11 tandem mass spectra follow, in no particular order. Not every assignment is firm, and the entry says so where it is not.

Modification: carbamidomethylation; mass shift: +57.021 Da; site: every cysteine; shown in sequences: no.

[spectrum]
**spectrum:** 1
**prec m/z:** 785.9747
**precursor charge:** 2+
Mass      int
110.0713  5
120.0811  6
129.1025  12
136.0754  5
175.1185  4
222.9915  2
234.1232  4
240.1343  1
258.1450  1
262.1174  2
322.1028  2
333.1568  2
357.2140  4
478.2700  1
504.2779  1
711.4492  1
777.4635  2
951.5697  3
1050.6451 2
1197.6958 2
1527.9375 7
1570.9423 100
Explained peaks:
y1+ +R	175.1185
y7+	711.4492
b2+ +(carb)-IT	258.1450
b3+ +V	357.2140
b4+ +F	504.2779
y9-NH3+	951.5697
y10-NH3+	1050.6451
y11-NH3+	1197.6958
b2-H2O+	240.1343
a1+	129.1025
precursor-NH3++	777.4635
precursor+	1570.9423
imm. F	120.0811
Putative IDs:
- (carb)-ITVFVTRPGLVIGR | uncertain

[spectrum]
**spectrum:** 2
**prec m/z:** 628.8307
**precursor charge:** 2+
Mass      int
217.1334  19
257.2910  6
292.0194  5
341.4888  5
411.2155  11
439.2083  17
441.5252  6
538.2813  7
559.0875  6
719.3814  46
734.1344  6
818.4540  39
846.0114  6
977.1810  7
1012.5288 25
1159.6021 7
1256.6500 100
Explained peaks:
y6+	719.3814
y7+ +V	818.4540
y9+ +GH	1012.5288
y10+ +F	1159.6021
b4+	439.2083
b5+ +V	538.2813
a2+	217.1334
a4+	411.2155
precursor+	1256.6500
Putative IDs:
- PFGHVWSVATR | probable

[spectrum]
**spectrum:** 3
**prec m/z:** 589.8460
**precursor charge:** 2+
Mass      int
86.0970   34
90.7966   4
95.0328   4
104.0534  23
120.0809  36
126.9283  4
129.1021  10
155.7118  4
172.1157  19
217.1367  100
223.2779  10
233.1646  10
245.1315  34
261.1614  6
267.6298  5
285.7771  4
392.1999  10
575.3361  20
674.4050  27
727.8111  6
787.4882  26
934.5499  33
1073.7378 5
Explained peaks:
y5+	575.3361
y6+ +V	674.4050
y7+ +L	787.4882
y8+ +F	934.5499
b2+ +ML	245.1315
b3+ +F	392.1999
y1-H2O+	129.1021
a2+	217.1367
imm. L/I	86.0970
imm. M	104.0534
imm. F	120.0809
Putative IDs:
- MLFLVIDTVK | probable

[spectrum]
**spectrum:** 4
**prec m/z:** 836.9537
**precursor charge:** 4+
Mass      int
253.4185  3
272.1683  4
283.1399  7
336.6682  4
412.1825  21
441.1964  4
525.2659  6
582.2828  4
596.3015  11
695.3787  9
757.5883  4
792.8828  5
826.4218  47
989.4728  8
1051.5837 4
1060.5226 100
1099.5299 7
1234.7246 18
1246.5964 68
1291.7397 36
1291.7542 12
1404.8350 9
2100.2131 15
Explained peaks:
y11+	1234.7246
y12+ +G	1291.7542
y13+ +L	1404.8350
b7+	826.4218
b8+ +Y	989.4728
b9+ +A	1060.5226
b10+ +W	1246.5964
int(PNA)	283.1399
int(PNAE)	412.1825
int(PNAEI)	525.2659
int(PNAEIA)	596.3015
Putative IDs:
- (carb)-NLRADVNYAWPNAEIAVLGPEAAVTIIHRK | outside chance

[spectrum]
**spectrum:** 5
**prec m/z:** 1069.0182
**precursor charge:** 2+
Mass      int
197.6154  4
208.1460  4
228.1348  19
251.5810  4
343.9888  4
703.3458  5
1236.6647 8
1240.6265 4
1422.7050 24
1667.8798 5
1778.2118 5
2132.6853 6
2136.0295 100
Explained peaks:
y13+	1422.7050
b2+ +VQ	228.1348
b11+	1236.6647
y13-NH3++	703.3458
precursor+	2136.0295
Putative IDs:
- VQLEEDPGRLVYEGGSMEK as its M+1 isotope | uncertain

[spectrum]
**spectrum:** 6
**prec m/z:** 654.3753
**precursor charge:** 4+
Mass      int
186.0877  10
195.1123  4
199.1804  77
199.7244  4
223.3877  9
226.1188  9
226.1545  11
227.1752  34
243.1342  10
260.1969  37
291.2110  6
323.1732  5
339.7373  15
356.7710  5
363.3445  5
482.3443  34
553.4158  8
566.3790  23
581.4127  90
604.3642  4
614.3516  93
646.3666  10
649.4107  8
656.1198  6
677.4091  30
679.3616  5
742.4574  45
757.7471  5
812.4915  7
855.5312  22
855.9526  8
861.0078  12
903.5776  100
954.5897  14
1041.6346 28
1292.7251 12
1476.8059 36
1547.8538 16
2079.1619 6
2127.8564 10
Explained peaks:
y2+ +LK	260.1969
y6+	614.3516
y8+ +IK	855.5312
y9+ +V	954.5897
y10+ +S	1041.6346
y12++ +SY	646.3666
y14+ +GQ	1476.8059
y15+ +A	1547.8538
y16++ +Y	855.9526
b2+ +LI	227.1752
b4+ +VR	482.3443
b5+ +V	581.4127
b5++	291.2110
b6++ +P	339.7373
b8+ +PQ	903.5776
b19-H2O+	2079.1619
a2+	199.1804
a5+	553.4158
int(GQ)	186.0877
int(PP)	195.1123
int(PQ)	226.1188
int(KP)	226.1545
int(EL)	243.1342
int(PPQ)	323.1732
Putative IDs:
- LIVRVPPQYAGQSYSVIKPAGELK as its M+1 isotope | secure

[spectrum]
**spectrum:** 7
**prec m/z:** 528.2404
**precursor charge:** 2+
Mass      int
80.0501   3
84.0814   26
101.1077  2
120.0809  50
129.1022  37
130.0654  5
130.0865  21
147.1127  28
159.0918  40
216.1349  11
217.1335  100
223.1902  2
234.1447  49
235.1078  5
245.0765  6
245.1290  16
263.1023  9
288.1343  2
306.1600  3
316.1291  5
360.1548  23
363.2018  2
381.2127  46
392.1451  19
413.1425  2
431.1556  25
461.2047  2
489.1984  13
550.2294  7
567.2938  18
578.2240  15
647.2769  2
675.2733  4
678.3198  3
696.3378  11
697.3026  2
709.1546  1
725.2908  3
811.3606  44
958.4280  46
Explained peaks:
y1+ +K	147.1127
y2+ +S	234.1447
y3+ +F	381.2127
y4+ +W	567.2938
y5+ +E	696.3378
y6+ +D	811.3606
y7+ +F	958.4280
b2+ +PF	245.1290
b3+ +D	360.1548
b4+ +E	489.1984
b5+ +W	675.2733
y1-H2O+	129.1022
y1-NH3+	130.0865
y2-H2O+	216.1349
y3-H2O+	363.2018
y5-H2O+	678.3198
a2+	217.1335
a4+	461.2047
int(FS)	235.1078
int(DE)	245.0765
int(FD)	263.1023
int(EW-CO)	288.1343
int(EW)	316.1291
int(FDE)	392.1451
int(DEW-H2O)	413.1425
int(DEW)	431.1556
int(EWFS)	550.2294
int(FDEW)	578.2240
imm. K-NH3	84.0814
imm. K	101.1077
imm. F	120.0809
imm. W	159.0918
Putative IDs:
- PFDEWFSK | probable

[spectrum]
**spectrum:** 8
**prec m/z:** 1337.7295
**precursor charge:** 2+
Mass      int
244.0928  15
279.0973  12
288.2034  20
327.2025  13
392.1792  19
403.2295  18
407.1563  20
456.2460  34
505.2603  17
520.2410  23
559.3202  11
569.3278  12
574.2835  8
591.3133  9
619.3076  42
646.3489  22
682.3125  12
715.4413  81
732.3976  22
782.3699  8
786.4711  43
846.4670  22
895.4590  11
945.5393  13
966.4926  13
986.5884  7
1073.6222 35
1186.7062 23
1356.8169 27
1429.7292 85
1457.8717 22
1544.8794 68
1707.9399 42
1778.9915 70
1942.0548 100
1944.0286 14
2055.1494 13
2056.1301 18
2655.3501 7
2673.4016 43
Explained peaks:
y6+	715.4413
y7+ +A	786.4711
y9+ +SI	986.5884
y10+ +S	1073.6222
y11+ +I	1186.7062
y13+ +GL	1356.8169
y14+ +T	1457.8717
y15+ +S	1544.8794
y16+ +Y	1707.9399
y17+ +A	1778.9915
y18+ +Y	1942.0548
y19+ +I	2055.1494
b3+ +VIN	327.2025
b4+ +E	456.2460
b5+ +Y	619.3076
b6+ +I	732.3976
b7+ +Y	895.4590
b8+ +A	966.4926
a5+	591.3133
int(NE)	244.0928
int(NEY)	407.1563
int(INEY)	520.2410
int(PLETK)	569.3278
Putative IDs:
- VINEYIYAYSTGLISSIAPLETKK as its M+1 isotope | secure

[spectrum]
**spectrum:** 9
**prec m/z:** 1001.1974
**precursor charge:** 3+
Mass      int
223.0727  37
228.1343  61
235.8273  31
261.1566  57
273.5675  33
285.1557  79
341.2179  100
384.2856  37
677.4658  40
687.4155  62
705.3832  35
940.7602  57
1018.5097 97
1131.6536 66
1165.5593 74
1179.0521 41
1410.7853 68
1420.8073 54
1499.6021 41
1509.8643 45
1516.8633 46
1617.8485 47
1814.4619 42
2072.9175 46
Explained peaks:
y2+ +NK	261.1566
y9+	1018.5097
y10+ +F	1165.5593
b3+ +LVQ	341.2179
b13++	705.3832
Putative IDs:
- LVQLSDIHVGSLFVQQAFDTVVDEVNK as its M+1 isotope | uncertain

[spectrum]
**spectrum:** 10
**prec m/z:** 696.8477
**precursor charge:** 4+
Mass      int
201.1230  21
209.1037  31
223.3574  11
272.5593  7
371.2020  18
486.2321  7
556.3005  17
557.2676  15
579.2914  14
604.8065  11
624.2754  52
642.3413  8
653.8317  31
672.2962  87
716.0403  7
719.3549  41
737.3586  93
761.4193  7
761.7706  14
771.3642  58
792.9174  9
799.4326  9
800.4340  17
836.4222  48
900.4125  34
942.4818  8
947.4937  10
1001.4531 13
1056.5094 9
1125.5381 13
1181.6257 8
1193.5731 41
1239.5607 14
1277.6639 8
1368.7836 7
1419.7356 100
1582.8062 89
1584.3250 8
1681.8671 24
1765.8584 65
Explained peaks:
y3+ +HSK	371.2020
y4+ +D	486.2321
y5+ +A	557.2676
y6+ +D	672.2962
y7+ +V	771.3642
y8+ +E	900.4125
y9+ +T	1001.4531
b8+	942.4818
b9+ +N	1056.5094
b10+ +H	1193.5731
b11++ +L	653.8317
b12+ +L	1419.7356
b13+ +Y	1582.8062
b14+ +V	1681.8671
int(VT)	201.1230
Putative IDs:
- RITMPLDDNHLLYVTTEVDADHSK as its M+1 isotope | secure

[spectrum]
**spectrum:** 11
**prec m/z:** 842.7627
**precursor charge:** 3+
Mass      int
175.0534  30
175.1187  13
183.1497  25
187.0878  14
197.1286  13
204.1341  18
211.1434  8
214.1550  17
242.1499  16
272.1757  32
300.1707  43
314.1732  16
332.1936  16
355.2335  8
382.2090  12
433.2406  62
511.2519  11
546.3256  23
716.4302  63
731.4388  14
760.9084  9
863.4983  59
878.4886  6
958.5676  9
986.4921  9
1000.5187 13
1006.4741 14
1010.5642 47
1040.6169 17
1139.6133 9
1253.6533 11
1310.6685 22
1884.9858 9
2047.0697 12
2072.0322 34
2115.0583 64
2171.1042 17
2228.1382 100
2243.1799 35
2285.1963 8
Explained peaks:
y2+ +GK	204.1341
y3+ +Q	332.1936
y4+ +T	433.2406
y5+ +I	546.3256
y7+ +GL	716.4302
y8+ +F	863.4983
y9+ +F	1010.5642
y10+ +E	1139.6133
y11+ +N	1253.6533
y12+ +G	1310.6685
y14++ +PL	760.9084
b1+ +(carb)-M	175.0534
b8+	1006.4741
int(PLGN)	382.2090
int(PLGNE)	511.2519
Putative IDs:
- (carb)-MMKDKSIEPLGNEFFGLITQGK | probable

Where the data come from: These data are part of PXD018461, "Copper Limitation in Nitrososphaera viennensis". Sampled organism(s): Nitrososphaera viennensis EN76. The peptides result from digestion with trypsin. The instrument in this experiment was Q Exactive Plus. Where isotope peaks gave a fragment's charge, it was converted to its singly charged m/z.